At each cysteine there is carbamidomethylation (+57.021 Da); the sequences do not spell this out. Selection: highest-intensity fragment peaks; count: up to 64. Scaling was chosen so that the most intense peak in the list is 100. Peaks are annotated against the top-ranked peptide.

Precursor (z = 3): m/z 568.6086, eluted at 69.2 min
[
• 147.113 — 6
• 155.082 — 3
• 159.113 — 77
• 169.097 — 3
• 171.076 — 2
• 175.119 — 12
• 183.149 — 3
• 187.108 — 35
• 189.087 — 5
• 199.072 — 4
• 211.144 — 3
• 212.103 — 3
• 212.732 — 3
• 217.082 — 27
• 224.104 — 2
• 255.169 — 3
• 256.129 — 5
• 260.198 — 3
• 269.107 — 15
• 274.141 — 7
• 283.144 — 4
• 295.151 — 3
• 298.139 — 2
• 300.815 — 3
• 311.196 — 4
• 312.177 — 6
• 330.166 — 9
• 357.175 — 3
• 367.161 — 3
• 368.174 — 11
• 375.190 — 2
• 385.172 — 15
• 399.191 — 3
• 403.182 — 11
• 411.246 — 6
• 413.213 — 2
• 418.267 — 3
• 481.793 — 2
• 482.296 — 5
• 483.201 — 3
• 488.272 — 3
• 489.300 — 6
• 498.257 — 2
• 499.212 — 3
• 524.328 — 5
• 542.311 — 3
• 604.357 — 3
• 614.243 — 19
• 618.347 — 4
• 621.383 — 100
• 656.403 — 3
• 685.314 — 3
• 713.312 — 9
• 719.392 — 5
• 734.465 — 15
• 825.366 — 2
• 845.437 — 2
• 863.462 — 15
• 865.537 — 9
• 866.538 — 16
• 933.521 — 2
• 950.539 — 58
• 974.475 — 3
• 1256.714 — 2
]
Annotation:
147.11  y1+ +K
260.20  y2+ +I
418.27  y4+ +SA
489.30  y5+ +A
618.35  y6+ +E
719.39  y7+ +T
863.46  y9+ +GS
269.11  b2+ +MH
368.17  b3+ +V
499.21  b4+ +M
614.24  b5+ +D
713.31  b6+ +V
845.44  y9-H2O+
974.48  y10-NH3+
685.31  a6+
Top candidate: MHVMDVQGSTEASAIK
Confidence in the match: firm
Modified residues: none
Calculated mass: 1702.8018 Da
Precursor mass error: +1.2 ppm
Explained intensity: 17%
Bonds covered: 12 of 15
Source protein: Protein disulfide-isomerase A4 (Pdia4, P38659)
Protein's organism: Rattus norvegicus
Neutral mass: 1702.804 Da
Likely co-fragmented peptide: SVSELPIVHR [z=2] - y1+ 175.12, b2+ 187.11, b3+ 274.14, y2+ 312.18, b4+ 403.18, y3+ 411.25, y4+ 524.33, y5+ 621.38, y6+ 734.47, y8+ 950.54

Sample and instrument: Taxonomy: Rattus norvegicus. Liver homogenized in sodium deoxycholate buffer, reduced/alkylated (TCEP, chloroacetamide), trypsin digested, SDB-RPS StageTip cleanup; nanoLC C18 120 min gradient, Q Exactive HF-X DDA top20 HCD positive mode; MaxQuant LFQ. Experimental condition: strain: Sprague-Dawley; material: liver; treatment: disulfiram; dose: 100 mg/kg body weight; medium: standard diet; time: 12 weeks. For digestion, trypsin was used. Acquired with HCD fragmentation.